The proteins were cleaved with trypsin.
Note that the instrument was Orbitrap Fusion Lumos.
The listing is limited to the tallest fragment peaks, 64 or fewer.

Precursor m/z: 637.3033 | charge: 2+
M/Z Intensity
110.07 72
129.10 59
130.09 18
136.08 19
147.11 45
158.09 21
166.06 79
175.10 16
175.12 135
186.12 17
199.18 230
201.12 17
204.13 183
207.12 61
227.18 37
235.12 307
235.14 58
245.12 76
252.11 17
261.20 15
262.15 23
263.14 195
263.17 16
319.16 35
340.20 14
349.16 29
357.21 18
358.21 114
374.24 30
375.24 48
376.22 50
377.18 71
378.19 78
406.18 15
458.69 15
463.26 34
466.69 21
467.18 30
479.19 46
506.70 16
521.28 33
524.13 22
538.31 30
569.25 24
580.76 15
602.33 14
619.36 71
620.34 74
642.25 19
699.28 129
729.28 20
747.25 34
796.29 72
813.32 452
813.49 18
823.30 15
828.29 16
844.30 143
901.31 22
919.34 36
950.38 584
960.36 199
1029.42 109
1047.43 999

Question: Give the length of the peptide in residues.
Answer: Residues: 11.

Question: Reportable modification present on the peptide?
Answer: Yes. Present: carbamidomethylation on C8.

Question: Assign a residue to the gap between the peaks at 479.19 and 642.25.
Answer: Spacing 163.06 -> tyrosine (Y), residue mass 163.06.

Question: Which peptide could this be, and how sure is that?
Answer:
1) LIPHNGYC(+57.02)DGK (very strong, 99%)

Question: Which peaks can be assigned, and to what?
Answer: 110.07 = immonium H, 129.10 = y1-H2O, 130.09 = y1-NH3, 136.08 = immonium Y, 147.11 = y1, 186.12 = y2-H2O, 199.18 = a2, 204.13 = y2, 207.12 = internal PH-CO, 227.18 = b2, 235.12 = internal PH, 252.11 = internal HN, 319.16 = y3, 349.16 = internal PHN, 406.18 = internal PHNG, 466.69 = y8-H2O^2, 467.18 = y8-NH3^2, 479.19 = y4, 569.25 = internal PHNGY, 580.76 = y10^2, 642.25 = y5, 699.28 = y6, 729.28 = internal PHNGYC(+57.02), 796.29 = y7-NH3, 813.32 = y7, 950.38 = y8, 1029.42 = y9-H2O, 1047.43 = y9

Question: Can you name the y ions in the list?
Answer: y1, y2, y3, y4, y5, y6, y7, y8, y9 and y10.

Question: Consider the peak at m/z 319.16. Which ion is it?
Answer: The ion y3 accounts for m/z 319.16: the last 3 residues (DGK), charge 1+.

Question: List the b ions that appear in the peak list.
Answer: b2.